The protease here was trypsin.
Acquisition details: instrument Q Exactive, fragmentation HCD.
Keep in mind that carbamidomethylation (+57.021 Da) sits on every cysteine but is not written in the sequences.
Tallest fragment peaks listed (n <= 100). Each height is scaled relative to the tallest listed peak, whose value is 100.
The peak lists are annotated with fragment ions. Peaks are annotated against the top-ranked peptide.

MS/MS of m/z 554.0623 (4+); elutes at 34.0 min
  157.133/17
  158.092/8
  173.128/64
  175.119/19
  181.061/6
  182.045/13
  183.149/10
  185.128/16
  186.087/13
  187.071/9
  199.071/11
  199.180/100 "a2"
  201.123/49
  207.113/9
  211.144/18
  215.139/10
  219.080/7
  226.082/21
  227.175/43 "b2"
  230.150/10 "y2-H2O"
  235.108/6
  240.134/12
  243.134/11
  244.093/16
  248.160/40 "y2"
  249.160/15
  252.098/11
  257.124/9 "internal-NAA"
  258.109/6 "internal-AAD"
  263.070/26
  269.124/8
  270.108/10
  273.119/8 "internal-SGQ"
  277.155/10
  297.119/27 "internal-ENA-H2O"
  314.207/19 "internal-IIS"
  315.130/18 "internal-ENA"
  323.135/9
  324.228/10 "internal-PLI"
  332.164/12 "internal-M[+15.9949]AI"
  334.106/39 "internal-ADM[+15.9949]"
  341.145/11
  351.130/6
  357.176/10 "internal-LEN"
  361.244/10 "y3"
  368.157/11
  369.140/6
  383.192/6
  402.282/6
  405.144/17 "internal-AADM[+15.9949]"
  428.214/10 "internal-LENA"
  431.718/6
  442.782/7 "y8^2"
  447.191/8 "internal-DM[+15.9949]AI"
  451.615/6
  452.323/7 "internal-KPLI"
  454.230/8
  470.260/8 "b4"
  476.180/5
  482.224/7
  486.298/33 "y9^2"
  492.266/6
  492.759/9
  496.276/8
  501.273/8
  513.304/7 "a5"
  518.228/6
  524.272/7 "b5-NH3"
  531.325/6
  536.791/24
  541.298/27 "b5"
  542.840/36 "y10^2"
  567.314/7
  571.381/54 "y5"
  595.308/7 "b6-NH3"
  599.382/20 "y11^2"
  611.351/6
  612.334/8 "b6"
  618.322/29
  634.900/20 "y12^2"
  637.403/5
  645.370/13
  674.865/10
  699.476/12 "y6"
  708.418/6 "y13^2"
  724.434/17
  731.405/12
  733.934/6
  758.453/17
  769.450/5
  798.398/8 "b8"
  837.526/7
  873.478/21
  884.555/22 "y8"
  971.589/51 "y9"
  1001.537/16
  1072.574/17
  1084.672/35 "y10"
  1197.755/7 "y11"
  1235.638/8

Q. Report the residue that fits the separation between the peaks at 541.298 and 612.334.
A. gap=71.036; residue=alanine (A); residue mass=71.037

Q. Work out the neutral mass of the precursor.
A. Evaluating 4 × (m/z − 1.00728) gives 2212.220 Da.

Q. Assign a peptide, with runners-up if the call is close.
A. LLENAAADM[+15.9949]AIISGQKPLITK
Reliability: 99%

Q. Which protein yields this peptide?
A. Large ribosomal subunit protein uL5 (rplE, B6EPT7), residues 49 to 69.